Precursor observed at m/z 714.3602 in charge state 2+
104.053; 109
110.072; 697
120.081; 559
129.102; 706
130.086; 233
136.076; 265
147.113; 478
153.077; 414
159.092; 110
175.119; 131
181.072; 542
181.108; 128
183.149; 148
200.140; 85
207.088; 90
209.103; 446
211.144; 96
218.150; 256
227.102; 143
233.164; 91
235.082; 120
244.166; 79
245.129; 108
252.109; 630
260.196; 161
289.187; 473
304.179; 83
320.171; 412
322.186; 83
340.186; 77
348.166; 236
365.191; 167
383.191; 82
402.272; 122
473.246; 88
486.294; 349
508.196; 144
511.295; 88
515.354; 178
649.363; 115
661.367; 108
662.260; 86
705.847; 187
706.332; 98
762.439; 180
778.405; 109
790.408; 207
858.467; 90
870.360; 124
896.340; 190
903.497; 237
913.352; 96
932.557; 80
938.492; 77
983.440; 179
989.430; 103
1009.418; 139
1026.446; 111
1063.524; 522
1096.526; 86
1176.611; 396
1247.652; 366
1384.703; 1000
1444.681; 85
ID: [+43.0058]-HALC[+57.0215]LC[+57.0215]DLIAAK (90%)
Formula: C60H102N18O18S2
Calculated monoisotopic mass: 1426.7061 Da
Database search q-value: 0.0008
Protein: Phospholipase A2-like central domain-containing protein (NEMVEDRAFT_v1g111416, A7SAU9)
Protein positions: 95-106
Taxon: Nematostella vectensis
Observed mass: 1426.706 Da
Ions assigned:
| m/z | ion |
|---|---|
| 129.102 | y1-18 |
| 110.072 | imm. H |
| 252.109 | b2 |
| 181.072 | b1 |
| 1063.524 | y9 |
| 147.113 | y1 |
| 289.187 | y3 |
| 153.077 | a1 |
| 1176.611 | y10 |
| 1247.652 | y11 |
| 218.150 | y2 |
| 903.497 | y8 |
| 130.086 | y1-17 |
| 790.408 | y7 |
| 705.847 | prec-17^2+ |
| 515.354 | y5 |
| 365.191 | b3 |
| 402.272 | y4 |
| 1026.446 | b8 |
| 200.140 | y2-18 |

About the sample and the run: The sample material stems from Nematostella vectensis. Proteolysis was carried out with trypsin. Spectra from Q Exactive. Fragment peaks have been charge-reduced to 1+ wherever their charge could be determined.